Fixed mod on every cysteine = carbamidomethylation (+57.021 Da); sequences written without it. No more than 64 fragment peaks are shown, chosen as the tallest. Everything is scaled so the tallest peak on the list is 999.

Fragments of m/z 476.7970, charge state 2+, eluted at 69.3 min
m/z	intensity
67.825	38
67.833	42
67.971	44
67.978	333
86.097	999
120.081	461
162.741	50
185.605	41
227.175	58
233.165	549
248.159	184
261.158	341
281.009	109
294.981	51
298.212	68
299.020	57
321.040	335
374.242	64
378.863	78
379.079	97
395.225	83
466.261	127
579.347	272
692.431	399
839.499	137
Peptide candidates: {"IFIIAFTK": "99%"}
PTMs: none
Theoretical neutral mass: 951.5793 Da
Share of listed intensity explained: 75%
Observed mass: 951.579 Da
Order taken from the database: T7-K8
Peak labels: 248.16 (y(2)), 395.23 (y(3)), 466.26 (y(4)), 579.35 (y(5)), 692.43 (y(6)), 839.50 (y(7)), 261.16 (b(2)), 374.24 (b(3)), 233.17 (a(2)), 227.18 (internal II), 298.21 (internal IIA), 86.10 (imm L/I), 120.08 (imm F)

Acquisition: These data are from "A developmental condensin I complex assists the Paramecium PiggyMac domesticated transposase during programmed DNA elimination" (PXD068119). Organism(s): Paramecium tetraurelia. The study asks how the Paramecium PiggyMac (Pgm) domesticated transposase and its PgmL partners are targeted during programmed DNA elimination. Proximity labelling proteomes of Pgm and PgmL4a revealed condensin I subunits, and immunoprecipitations of a developmental condensin tested its physical links to the cleavage machinery. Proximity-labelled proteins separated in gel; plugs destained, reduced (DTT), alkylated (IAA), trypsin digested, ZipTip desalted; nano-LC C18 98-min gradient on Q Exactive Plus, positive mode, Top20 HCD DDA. Enzymatic digestion was performed using trypsin.